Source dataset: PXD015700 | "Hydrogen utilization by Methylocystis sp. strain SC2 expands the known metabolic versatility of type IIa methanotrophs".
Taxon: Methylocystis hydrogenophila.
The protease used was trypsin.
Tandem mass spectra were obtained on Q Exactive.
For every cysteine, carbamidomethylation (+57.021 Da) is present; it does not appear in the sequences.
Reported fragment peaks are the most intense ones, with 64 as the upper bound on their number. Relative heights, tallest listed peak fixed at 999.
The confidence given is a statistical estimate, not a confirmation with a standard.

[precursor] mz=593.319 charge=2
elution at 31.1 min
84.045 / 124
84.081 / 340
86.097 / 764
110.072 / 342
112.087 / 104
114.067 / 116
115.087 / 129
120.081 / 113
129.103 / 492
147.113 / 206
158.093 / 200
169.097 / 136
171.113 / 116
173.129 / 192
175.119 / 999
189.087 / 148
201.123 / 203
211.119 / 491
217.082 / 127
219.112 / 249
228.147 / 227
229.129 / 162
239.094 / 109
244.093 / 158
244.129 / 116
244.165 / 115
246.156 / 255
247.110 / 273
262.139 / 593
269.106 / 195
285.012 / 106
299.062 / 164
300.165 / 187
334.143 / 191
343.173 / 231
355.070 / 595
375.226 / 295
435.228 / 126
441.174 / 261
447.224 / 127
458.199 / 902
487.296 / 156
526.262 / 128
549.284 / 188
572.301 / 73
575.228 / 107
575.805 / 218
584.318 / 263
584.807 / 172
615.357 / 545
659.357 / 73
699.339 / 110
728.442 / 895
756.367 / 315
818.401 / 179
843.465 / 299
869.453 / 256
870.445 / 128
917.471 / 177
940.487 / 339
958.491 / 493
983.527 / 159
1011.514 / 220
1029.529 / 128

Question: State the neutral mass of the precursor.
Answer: 1184.623 Da, which is the difference m/z − 1.00728 multiplied by 2.

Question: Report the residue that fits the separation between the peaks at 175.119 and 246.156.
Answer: Gap: 71.037 | Match: alanine (A) | Residue mass: 71.037

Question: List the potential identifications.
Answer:
- ARDDIGAGIAAR (85%)
- ARDDIGAGLAAR (10%)

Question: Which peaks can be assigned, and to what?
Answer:
175.119: y1
458.199: b4
728.442: y8
86.097: immonium L/I
615.357: y7
958.491: y10
211.119: b2-NH3
940.487: b10
756.367: b8
843.465: y9
584.318: precursor-H2O^2+
441.174: b4-NH3
869.453: b9
246.156: y2
343.173: b3
228.147: b2
1011.514: b11
158.093: y1-NH3
549.284: y11-NH3^2+
300.165: y3-NH3
584.807: precursor-NH3^2+
229.129: y2-NH3
983.527: a11
487.296: y5
435.228: b9^2+
171.113: internal IG
699.339: b7
112.087: immonium R-NH3

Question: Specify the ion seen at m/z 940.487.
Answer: That's b10 at m/z 940.487, in other words the first 10 residues (ARDDIGAGIA), charge 1+.

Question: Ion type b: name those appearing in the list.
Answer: b2, b3, b4, b7, b8, b9, b10 and b11.